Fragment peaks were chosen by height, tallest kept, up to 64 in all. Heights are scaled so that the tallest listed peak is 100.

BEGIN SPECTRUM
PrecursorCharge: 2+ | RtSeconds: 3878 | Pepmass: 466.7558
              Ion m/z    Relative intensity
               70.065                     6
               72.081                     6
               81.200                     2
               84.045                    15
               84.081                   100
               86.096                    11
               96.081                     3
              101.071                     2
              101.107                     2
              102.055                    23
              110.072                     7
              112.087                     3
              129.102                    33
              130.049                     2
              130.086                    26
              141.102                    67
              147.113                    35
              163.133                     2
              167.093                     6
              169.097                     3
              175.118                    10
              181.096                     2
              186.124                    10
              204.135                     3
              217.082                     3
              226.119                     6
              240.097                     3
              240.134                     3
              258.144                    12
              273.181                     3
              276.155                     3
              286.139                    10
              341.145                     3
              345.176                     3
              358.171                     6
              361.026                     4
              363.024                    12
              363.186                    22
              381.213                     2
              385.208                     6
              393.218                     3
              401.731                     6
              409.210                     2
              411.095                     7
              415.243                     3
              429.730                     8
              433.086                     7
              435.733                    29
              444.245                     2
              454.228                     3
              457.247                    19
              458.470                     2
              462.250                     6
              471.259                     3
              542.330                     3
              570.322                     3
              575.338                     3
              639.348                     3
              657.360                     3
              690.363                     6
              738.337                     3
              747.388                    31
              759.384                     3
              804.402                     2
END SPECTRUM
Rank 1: [+57.0215]-KGDIVSEK
Certainty: likely, 75%
Other possibilities: K[+57.0215]GDIVSEK (unlikely, 10%)
Localization is not certain.
Source protein: Bifunctional DNA-directed RNA polymerase subunit beta-beta' (rpoBC, Q9ZK23)
Labelled peaks (best match):
Imm-V 72.08
Imm-E-H2O 84.05
Imm-K-NH3 84.08
Imm-L/I 86.10
Imm-K 101.11
Imm-E 102.06
y1-H2O 129.10
y1-NH3 130.09
y1 147.11
b1 186.12
b2-NH3 226.12
y2-H2O 258.14
y2 276.16
internal GDI 286.14
b3-NH3 341.15
y3-H2O 345.18
b3 358.17
y3 363.19
internal GDIV 385.21
y4-H2O 444.25
b4-NH3 454.23
y4 462.25
b4 471.26
a5 542.33
b5 570.32
y5 575.34
b6-H2O 639.35
b6 657.36
y6 690.36
y7 747.39

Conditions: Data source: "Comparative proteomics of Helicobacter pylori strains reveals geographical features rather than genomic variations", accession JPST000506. Experimental condition: organism: Helicobacter pylori. The protease used was trypsin.